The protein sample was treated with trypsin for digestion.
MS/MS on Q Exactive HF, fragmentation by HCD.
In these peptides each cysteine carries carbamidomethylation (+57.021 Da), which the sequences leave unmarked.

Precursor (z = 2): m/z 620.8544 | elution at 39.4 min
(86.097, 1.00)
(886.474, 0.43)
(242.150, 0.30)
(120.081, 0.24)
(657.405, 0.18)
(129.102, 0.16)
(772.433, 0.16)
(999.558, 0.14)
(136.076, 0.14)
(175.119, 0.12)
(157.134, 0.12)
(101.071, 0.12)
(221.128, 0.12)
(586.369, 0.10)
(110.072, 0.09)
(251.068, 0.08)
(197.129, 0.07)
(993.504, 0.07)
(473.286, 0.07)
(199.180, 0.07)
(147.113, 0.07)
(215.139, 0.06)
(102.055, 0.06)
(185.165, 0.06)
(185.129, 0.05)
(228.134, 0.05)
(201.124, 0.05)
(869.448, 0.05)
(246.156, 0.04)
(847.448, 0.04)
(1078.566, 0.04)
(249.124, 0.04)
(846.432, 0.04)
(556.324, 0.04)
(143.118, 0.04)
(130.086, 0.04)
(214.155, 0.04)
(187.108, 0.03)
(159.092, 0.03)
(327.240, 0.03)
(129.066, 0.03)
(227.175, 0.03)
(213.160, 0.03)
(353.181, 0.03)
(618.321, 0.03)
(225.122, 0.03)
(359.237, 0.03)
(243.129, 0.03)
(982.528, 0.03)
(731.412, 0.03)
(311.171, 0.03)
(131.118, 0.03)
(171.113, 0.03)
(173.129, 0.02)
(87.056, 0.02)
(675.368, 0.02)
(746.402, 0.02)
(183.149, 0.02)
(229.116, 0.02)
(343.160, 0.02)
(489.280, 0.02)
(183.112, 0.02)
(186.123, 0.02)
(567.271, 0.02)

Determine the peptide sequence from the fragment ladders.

The precursor at m/z 620.8544, charge 2+, has a neutral mass of 1239.694 Da.

From a start of water plus a proton (19.018), the y ions read from the C-terminal end:
y1 175.119: +156.101 = R
y2 246.156: +71.037 = A
y3 359.237: +113.081 = L/I
y4 473.286: +114.049 = N
y5 586.369: +113.083 = L/I
y6 657.405: +71.036 = A
y7 772.433: +115.028 = D
y8 886.474: +114.041 = N
y9 999.558: +113.084 = L/I
From the last y ion to the intact peptide (MH+): 241.14 = a gap that fits L/I + Q (order open)

Start at 1.007 (a proton) and follow the b series from the N-terminus:
b ion 129.066: +128.059 = a gap that fits Q, or A + G (order open)
b ion 242.150: +113.084 = L/I

Combined: [gap 128.059]LLNDALNLAR. These steps give only the mass of each gap. Any L could be I.

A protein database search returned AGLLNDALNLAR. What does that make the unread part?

AG accounts for the 128.059 gap (calc. 128.059).
Total: 1239.694 Da calculated, 1239.694 Da from the precursor.

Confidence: 99%
Annotation: y1 = 175.119 | y2 = 246.156 | y3 = 359.237 | y4 = 473.286 | y5 = 586.369 | y6 = 657.405 | y7 = 772.433 | y8 = 886.474 | y9 = 999.558 | b2 = 129.066 | b3 = 242.150 | y8-NH3 = 869.448 | y9-NH3 = 982.528 | a2 = 101.071 | a3 = 214.155 | GL-CO internal = 143.118 | AL-CO internal = 157.134 | GL internal = 171.113 | AL internal = 185.129 | LL-CO internal = 199.180 | LL internal = 227.175 | LN internal = 228.134 | LND internal = 343.160 | imm(L/I) = 86.097 | imm(N) = 87.056